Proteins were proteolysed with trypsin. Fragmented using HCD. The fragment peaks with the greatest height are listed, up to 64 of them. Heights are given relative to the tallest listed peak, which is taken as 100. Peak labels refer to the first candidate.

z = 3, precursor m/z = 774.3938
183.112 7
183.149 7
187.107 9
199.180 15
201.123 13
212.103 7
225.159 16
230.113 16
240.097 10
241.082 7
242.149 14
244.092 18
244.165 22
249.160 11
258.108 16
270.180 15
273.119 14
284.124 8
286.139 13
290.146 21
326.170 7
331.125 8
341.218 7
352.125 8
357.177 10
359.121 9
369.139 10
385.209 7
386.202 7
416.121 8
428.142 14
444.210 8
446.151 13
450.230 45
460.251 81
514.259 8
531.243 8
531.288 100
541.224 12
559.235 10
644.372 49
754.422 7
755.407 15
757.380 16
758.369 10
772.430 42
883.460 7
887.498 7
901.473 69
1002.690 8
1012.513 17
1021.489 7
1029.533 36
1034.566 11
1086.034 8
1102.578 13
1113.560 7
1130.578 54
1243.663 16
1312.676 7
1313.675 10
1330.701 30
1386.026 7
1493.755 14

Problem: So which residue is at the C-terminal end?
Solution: The residue is arginine (R).

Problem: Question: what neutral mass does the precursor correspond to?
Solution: Evaluating 3 × (m/z − 1.00728) gives 2320.160 Da.

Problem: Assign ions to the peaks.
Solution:
- 290.146: y2 +DR
- 460.251: y4 +GL
- 531.288: y5 +A
- 644.372: y6 +L
- 772.430: y7 +Q
- 901.473: y8 +E
- 1029.533: y9 +Q
- 1130.578: y10 +T
- 1243.663: y11 +L
- 1330.701: y12 +S
- 1493.755: y13 +Y
- 270.180: b3 +GLV
- 273.119: y2-NH3
- 386.202: y3-NH3
- 514.259: y5-NH3
- 754.422: y7-H2O
- 755.407: y7-NH3
- 883.460: y8-H2O
- 1012.513: y9-NH3
- 1113.560: y10-NH3
- 1312.676: y12-H2O
- 1313.675: y12-NH3
- 183.112: int. SL-H2O
- 187.107: int. VS
- 201.123: int. SL
- 212.103: int. TQ-H2O
- 230.113: int. TQ
- 240.097: int. QE-H2O
- 242.149: int. QL
- 244.092: int. DAG
- 258.108: int. QE
- 286.139: int. GDL
- 331.125: int. SDAG
- 357.177: int. AGDL
- 359.121: int. DAGD

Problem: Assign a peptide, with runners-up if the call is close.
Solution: GLVSDAGDLYSLTQEQLAGLDR
ID confidence: 99%

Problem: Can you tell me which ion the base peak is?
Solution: Ion: y5. m/z: 531.288. Corresponds to the last 5 residues (AGLDR), charge 1+.

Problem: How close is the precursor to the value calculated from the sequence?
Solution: m/z (calc) = 774.3922; error = +2.1 ppm.

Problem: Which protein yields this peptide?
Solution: DNA ligase (ligA, Q8KF74), residues 473 to 494.

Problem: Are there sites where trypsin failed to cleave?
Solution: It has none.